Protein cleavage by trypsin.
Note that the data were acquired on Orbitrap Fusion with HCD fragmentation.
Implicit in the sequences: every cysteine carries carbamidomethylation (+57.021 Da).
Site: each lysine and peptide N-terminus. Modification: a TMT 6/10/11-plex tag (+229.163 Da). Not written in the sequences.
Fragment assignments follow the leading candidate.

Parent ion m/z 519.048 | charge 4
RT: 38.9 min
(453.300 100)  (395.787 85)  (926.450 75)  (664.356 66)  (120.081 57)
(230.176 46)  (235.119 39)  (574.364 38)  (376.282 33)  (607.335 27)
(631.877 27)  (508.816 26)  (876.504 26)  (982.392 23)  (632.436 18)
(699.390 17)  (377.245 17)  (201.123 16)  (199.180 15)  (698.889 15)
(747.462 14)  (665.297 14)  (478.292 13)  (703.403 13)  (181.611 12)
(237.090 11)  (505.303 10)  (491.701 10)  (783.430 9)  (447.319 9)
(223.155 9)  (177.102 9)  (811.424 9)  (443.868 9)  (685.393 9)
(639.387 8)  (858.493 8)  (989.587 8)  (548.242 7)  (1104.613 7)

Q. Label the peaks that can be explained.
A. 376.282 -> y1, 395.787 -> y3^2, 453.300 -> y4^2, 574.364 -> y6^2, 631.877 -> y7^2, 377.245 -> b1, 478.292 -> b2, 607.335 -> b3, 664.356 -> b4, 811.424 -> b5, 926.450 -> b6, 508.816 -> y5-H2O^2, 783.430 -> a5, 120.081 -> imm(F)

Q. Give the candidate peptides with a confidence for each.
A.
#1 FTEGFDIEN[Deamidated]GKK 0.98